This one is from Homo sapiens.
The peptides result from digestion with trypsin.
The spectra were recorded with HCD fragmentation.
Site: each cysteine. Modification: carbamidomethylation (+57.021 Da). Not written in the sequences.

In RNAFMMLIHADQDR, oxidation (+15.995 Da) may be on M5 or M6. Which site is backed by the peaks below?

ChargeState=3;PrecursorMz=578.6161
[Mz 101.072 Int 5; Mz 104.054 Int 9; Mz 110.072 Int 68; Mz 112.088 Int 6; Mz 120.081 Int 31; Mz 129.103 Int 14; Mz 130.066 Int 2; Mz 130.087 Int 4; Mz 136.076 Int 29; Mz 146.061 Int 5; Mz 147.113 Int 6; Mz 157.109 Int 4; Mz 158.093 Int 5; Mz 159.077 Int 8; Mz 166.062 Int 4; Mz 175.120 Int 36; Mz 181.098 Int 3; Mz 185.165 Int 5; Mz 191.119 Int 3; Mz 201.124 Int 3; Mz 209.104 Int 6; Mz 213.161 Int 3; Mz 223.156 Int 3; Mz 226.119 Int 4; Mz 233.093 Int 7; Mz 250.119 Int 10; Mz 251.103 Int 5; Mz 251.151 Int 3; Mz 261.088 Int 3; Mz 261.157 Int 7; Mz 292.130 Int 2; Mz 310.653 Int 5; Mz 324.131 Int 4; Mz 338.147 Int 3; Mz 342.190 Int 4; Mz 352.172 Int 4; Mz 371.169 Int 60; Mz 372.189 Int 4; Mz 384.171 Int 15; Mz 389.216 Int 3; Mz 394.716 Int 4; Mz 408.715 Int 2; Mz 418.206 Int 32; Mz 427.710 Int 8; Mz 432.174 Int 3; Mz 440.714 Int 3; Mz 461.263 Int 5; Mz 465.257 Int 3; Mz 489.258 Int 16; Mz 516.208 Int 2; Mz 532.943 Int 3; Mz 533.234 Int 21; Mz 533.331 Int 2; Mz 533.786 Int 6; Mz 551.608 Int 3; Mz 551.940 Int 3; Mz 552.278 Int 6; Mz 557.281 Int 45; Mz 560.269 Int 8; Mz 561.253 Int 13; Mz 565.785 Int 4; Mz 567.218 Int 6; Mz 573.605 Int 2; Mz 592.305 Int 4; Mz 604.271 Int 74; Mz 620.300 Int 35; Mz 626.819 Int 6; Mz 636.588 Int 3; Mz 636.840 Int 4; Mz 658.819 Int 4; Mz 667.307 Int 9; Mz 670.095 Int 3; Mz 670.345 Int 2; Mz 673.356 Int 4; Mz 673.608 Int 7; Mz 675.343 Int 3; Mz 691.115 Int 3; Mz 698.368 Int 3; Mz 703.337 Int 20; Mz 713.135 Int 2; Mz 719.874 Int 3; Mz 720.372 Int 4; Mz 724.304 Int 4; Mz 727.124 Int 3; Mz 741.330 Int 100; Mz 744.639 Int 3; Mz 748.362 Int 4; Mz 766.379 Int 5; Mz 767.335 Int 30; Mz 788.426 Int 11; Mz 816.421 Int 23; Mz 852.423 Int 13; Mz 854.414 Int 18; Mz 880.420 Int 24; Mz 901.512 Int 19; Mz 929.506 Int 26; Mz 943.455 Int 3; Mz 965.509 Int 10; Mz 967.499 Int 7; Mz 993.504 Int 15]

The modification is placed on M6, which gives RNAFMM[+15.9949]LIHADQDR. Putting the modification on M6 matches b5++ at 310.653 and b5 at 620.300; putting it on M5 does not.

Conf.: 0.99
Fragment matches:
101.072  Imm-Q
104.054  Imm-M
110.072  Imm-H
112.088  Imm-R-NH3
120.081  Imm-F
157.109  y1-H2O
158.093  y1-NH3
175.120  y1
209.104  int(HA)
223.156  int(IH-CO)
251.151  int(IH)
310.653  b5++
324.131  int(HAD)
342.190  b3
371.169  y6++
384.171  b6++
418.206  y3
427.710  y7++
440.714  b7++
461.263  a4
489.258  b4
516.208  y4-NH3
533.234  y4
557.281  p-CH4SO+++
565.785  b9++
592.305  a5
604.271  y5
620.300  b5
658.819  b11++
703.337  b6-CH4SO
724.304  y6-NH3
741.330  y6
767.335  b6
816.421  b7-CH4SO
852.423  a7
854.414  y7
880.420  b7
929.506  b8-CH4SO
965.509  a8
967.499  y8
993.504  b8